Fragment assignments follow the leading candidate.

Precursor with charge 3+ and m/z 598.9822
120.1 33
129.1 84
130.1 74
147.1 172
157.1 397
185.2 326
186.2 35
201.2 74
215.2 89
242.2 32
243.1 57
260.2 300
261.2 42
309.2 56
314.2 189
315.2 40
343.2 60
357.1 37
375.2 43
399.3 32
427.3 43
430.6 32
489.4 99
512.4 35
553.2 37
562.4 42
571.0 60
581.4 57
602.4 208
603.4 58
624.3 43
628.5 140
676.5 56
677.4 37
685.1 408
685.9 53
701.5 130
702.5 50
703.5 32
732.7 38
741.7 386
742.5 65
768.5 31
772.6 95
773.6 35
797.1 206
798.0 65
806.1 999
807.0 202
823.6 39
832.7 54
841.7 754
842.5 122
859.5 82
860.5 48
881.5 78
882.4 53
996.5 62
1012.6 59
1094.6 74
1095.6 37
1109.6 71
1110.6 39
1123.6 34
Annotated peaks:
- 129.1: y1-H2O
- 147.1: y1
- 157.1: a2
- 185.2: b2
- 242.2: y2-H2O
- 260.2: y2
- 314.2: b3
- 375.2: y3
- 399.3: a4
- 427.3: b4
- 489.4: y4
- 602.4: y5
- 603.4: y5 M+1
- 628.5: y11²⁺
- 685.1: y12²⁺
- 701.5: y6
- 702.5: y6 M+1
- 741.7: y13²⁺
- 768.5: b14²⁺
- 772.6: y7
- 773.6: y7 M+1
- 797.1: y14-H2O²⁺
- 806.1: y14²⁺
- 841.7: y15²⁺
- 859.5: y8
- 860.5: y8 M+1
- 1094.6: b10
- 1095.6: b10 M+1
Putative peptide: LAEILDQMSAVLNDLK + a sodium ion in place of a proton (+21.982 Da) (site open)
Match confidence: 90%
Next best: none
Neutral mass: 1793.925 Da

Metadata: The digest was prepared with trypsin. Instrument: Orbitrap Fusion (fragmentation by HCD). Fragments were measured at unit resolution, so match them within 0.5 m/z.